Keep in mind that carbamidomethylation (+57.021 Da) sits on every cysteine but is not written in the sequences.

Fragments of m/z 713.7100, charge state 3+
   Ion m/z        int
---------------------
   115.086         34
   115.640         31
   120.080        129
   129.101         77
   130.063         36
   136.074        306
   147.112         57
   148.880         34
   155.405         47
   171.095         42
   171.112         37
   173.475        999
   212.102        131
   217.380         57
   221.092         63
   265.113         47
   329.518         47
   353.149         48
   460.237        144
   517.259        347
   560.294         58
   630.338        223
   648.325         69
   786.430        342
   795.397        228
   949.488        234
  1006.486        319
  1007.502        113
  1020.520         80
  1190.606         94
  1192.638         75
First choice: KYDQLFPNLAYGVLGPSEK
Estimated confidence: 0.99
Modified residues: none
Elemental formula: C100H151N23O29
Monoisotopic mass: 2138.1048 Da
Bond coverage: 10 of 18
Observed mass: 2138.108 Da
Interpreted peaks:
y5	517.259
y8	786.430
b8	1006.486
imm(Y)	136.074
y9	949.488
b6	795.397
y6	630.338
y4	460.237
internal-PN	212.102
imm(F)	120.080
b10	1190.606
y10	1020.520
y1-18	129.101
b5	648.325
internal-YG	221.092
b9^2	560.294
y1	147.112
internal-LG	171.112

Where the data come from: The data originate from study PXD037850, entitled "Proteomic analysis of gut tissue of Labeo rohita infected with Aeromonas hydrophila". Sample source (organism): Labeo rohita. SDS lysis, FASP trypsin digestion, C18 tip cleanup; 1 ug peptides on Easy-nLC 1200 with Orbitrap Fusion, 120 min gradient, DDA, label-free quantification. Recorded for this sample: material: intestine tissue; treatment: vehicle (PBS injection); time: 48 hours post infection. Protease: trypsin. Run on Orbitrap Fusion, fragmented with HCD.